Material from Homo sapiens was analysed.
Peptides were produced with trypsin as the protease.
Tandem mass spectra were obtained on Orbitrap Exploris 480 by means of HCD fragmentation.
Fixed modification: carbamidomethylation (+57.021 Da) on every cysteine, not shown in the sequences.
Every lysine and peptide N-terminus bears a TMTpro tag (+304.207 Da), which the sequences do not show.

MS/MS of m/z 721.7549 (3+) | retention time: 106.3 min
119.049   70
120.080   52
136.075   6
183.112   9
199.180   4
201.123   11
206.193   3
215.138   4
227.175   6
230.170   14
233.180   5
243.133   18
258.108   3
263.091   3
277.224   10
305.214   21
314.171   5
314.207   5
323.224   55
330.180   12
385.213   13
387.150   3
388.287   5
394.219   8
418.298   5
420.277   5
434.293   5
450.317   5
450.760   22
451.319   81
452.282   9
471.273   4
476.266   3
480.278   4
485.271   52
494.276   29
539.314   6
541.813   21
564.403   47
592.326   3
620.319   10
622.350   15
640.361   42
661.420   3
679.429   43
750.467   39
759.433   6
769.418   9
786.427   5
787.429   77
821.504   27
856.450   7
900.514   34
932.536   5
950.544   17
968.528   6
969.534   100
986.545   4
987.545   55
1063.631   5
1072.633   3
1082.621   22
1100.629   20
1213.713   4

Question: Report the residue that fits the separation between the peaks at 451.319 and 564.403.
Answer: The peaks are 113.084 apart, matching leucine or isoleucine (L/I) with residue mass 113.084.

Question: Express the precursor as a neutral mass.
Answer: The neutral mass is 2162.243 Da, from (m/z − 1.00728) × 3.

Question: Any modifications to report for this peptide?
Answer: No, nothing to report.

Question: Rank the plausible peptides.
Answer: FSTFLSLLEAADLK
Chance of being right: 99%

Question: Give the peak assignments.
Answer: immonium F at 120.080; int(LS-18) at 183.112; int(LL-28) at 199.180; int(LS) at 201.123; int(LE-28) at 215.138; int(LL) at 227.175; int(LE) at 243.133; int(AAD) at 258.108; whole tag at 305.214; int(LEA) at 314.171; int(LSL) at 314.207; int(EAAD) at 387.150; y1-17 at 434.293; y1 at 451.319; b1 at 452.282; b2 at 539.314; y2 at 564.403; b3-18 at 622.350; b3 at 640.361; y3-18 at 661.420; y3 at 679.429; y4 at 750.467; a4 at 759.433; b4-18 at 769.418; b4 at 787.429; y5 at 821.504; b5 at 900.514; y6-18 at 932.536; y6 at 950.544; b6-18 at 969.534; b6 at 987.545; y7 at 1063.631; a7 at 1072.633; b7-18 at 1082.621; b7 at 1100.629; b8 at 1213.713